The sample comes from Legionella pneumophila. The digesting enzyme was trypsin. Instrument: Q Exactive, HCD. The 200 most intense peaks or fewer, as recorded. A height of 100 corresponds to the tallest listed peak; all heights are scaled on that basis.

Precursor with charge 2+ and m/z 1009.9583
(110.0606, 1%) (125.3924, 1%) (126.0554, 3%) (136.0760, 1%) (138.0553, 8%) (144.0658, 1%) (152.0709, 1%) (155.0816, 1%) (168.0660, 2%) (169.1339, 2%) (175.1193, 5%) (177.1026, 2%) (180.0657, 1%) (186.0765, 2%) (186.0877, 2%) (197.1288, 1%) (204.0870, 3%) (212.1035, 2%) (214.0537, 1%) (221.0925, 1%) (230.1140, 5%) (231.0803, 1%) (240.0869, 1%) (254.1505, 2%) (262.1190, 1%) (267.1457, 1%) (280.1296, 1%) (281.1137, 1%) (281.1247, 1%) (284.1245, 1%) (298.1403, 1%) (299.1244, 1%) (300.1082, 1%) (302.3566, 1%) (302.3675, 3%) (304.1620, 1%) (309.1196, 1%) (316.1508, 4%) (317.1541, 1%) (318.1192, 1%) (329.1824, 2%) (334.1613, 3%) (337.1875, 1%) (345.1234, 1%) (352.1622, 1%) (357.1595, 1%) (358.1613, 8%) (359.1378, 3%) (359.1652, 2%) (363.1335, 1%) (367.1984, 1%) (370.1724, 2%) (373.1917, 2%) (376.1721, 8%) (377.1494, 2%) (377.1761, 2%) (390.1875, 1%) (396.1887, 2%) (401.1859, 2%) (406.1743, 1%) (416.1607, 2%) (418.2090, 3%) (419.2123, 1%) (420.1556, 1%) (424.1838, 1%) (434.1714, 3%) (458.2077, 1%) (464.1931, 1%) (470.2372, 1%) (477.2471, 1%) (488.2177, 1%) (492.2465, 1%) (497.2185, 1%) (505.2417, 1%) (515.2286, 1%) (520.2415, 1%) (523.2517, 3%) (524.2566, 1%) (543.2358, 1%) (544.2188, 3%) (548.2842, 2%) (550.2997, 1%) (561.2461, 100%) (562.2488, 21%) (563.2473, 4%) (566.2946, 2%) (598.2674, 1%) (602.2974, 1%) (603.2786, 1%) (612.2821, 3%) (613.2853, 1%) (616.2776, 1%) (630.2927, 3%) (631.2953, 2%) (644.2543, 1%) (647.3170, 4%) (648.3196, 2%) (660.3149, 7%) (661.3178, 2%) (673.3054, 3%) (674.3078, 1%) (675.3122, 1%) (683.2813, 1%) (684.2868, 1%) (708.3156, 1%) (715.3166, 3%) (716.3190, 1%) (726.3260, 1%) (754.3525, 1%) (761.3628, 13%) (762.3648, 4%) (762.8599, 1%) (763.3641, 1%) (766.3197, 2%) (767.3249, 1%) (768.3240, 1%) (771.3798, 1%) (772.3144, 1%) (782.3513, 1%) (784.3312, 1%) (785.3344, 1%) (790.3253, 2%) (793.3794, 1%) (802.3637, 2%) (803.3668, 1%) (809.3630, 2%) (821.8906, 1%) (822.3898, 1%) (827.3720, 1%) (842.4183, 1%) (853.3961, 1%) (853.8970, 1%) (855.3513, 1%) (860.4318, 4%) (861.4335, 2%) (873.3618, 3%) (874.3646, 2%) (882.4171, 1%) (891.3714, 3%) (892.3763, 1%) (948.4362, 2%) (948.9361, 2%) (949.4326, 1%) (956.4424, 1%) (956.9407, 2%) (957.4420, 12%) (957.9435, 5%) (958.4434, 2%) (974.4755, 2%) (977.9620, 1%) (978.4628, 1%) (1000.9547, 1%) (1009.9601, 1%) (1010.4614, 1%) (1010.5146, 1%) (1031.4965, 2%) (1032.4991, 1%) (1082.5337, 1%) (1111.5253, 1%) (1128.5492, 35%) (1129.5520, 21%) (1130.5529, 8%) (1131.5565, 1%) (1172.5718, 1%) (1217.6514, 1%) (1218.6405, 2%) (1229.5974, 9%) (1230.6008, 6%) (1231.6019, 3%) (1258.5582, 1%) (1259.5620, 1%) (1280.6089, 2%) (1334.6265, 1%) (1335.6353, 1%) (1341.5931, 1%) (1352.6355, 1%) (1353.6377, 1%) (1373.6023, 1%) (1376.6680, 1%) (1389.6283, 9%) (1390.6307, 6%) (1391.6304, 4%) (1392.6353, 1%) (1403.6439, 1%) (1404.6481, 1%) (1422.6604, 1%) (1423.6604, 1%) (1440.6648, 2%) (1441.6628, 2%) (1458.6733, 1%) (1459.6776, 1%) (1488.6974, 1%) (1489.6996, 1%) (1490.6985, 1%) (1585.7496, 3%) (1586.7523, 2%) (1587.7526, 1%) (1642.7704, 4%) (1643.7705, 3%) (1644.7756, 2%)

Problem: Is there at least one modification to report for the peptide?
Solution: Yes, specifically oxidation on M4, carbamidomethylation on C8 and carbamidomethylation on C17.

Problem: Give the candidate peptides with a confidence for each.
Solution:
* AGTM(ox)GPVC(cam)TPGNVTVPC(cam)ER [very strong, 99%]

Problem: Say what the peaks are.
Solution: {"155.0816": "internal-GP", "169.1339": "internal-PV-CO", "175.1193": "y1", "197.1288": "internal-PV", "212.1035": "b3-H2O", "230.1140": "b3", "254.1505": "internal-GPV", "304.1620": "y2", "357.1595": "internal-PVC(cam)", "359.1378": "b4-H2O", "363.1335": "internal-GTM(ox)G", "370.1724": "b5-CH4SO", "377.1494": "b4", "401.1859": "internal-M(ox)GPV", "406.1743": "a5", "416.1607": "b5-H2O", "434.1714": "b5", "458.2077": "internal-PVC(cam)T", "464.1931": "y3", "543.2358": "y4-H2O", "544.2188": "y4-NH3", "561.2461": "y4", "562.2488": "y4 isotope", "563.2473": "y4 2nd isotope", "566.2946": "b7-CH4SO", "602.2974": "a7", "612.2821": "b7-H2O", "613.2853": "b7-H2O isotope", "630.2927": "b7", "660.3149": "y5", "661.3178": "y5 isotope", "726.3260": "b8-CH4SO", "761.3628": "y6", "762.3648": "y6 isotope", "763.3641": "y6 2nd isotope", "772.3144": "b8-H2O", "790.3253": "b8", "793.3794": "y14++", "821.8906": "y15++", "822.3898": "y15++ isotope", "827.3720": "b9-CH4SO", "842.4183": "y7-H2O", "860.4318": "y7", "861.4335": "y7 isotope", "873.3618": "b9-H2O", "874.3646": "b9-H2O isotope", "891.3714": "b9", "892.3763": "b9 isotope", "957.4420": "y8-NH3", "958.4434": "y8-NH3 isotope", "974.4755": "y8", "977.9620": "p-CH4SO++", "978.4628": "p-CH4SO++ isotope", "1000.9547": "p-H2O++", "1009.9601": "p++", "1010.4614": "p++ isotope", "1031.4965": "y9", "1032.4991": "y9 isotope", "1111.5253": "y10-NH3", "1128.5492": "y10", "1129.5520": "y10 isotope", "1130.5529": "y10 2nd isotope", "1131.5565": "y10 3rd isotope", "1229.5974": "y11", "1230.6008": "y11 isotope", "1231.6019": "y11 2nd isotope", "1258.5582": "b13", "1259.5620": "b13 isotope", "1341.5931": "b14-H2O", "1389.6283": "y12", "1390.6307": "y12 isotope", "1391.6304": "y12 2nd isotope", "1392.6353": "y12 3rd isotope", "1440.6648": "b15-H2O", "1441.6628": "b15-H2O isotope", "1458.6733": "b15", "1459.6776": "b15 isotope", "1488.6974": "y13", "1489.6996": "y13 isotope", "1490.6985": "y13 2nd isotope", "1585.7496": "y14", "1586.7523": "y14 isotope", "1587.7526": "y14 2nd isotope", "1642.7704": "y15", "1643.7705": "y15 isotope", "1644.7756": "y15 2nd isotope"}

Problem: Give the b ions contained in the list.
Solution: b3, b4, b5, b7, b8, b9, b13 and b15.

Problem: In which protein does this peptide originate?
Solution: Lpg1974 family pore-forming outer membrane protein (O6C86_12455, A0AAP3HF95), residues 21 to 39 (other genes whose proteins hold it: 13).

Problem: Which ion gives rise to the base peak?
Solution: The peak at m/z 561.2461 is y4: the last 4 residues (PCER), charge 1+.

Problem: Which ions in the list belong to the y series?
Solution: y1, y2, y3, y4, y5, y6, y7, y8, y9, y10, y11, y12, y13, y14 and y15.